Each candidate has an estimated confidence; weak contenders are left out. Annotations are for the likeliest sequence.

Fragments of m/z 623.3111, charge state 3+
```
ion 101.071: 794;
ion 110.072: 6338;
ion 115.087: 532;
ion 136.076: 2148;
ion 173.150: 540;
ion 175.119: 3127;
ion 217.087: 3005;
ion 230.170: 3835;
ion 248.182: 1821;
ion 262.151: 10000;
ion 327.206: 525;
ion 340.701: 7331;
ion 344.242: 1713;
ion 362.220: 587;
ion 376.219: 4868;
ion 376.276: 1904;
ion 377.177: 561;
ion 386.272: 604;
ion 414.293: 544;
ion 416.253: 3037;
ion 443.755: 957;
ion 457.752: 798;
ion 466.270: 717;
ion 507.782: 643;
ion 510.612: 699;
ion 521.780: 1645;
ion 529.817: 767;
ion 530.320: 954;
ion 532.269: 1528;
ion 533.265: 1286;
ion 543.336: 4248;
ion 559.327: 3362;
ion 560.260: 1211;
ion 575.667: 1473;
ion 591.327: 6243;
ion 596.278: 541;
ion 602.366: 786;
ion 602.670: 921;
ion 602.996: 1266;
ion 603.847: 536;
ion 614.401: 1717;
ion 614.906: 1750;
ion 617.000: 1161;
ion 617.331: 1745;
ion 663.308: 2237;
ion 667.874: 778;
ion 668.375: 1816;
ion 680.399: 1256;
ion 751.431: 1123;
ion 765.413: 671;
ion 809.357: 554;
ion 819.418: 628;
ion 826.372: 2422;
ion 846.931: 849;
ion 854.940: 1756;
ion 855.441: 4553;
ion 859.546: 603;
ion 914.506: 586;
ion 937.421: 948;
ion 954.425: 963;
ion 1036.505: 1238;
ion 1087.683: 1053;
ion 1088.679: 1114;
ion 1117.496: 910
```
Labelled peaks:
175.119 → y(1) +R
262.151 → y(2) +S
377.177 → y(3) +N[+0.9840]
663.308 → y(7)
826.372 → y(8) +Y
954.425 → y(9) +Q
1117.496 → y(10) +Y
414.293 → b(2) +[+229.1629]-AI
543.336 → b(3) +E
680.399 → b(4) +H
340.701 → b(4)²⁺
751.431 → b(5) +A
376.219 → b(5)²⁺
457.752 → b(6)²⁺ +Y
521.780 → b(7)²⁺ +Q
101.071 → imm(Q)
110.072 → imm(H)
136.076 → imm(Y)
230.170 → tag ion
Interpretation: [+229.1629]-AIEHAYQYGGTAN[+0.9840]SR
Match probability: 0.99
Other possibilities: none close
PTMs: a TMT 6/10/11-plex tag on the N-terminus and deamidation on N13 | Elemental formula: C78[13C]4H123N22[15N]O27 | Theoretical neutral mass: 1866.9063 Da | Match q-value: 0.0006 | Organism: Rattus norvegicus | Stretches of unproven order: A1-I2, G9-A12

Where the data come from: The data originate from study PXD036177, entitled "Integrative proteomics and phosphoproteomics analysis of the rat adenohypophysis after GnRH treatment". organism=Rattus norvegicus. Conditions of this sample: material: adenohypophysis; multiplexed conditions: negative control and GnRH (gonadorelin) treated. Proteins were cut into peptides with trypsin. These are HCD spectra acquired on Q Exactive HF.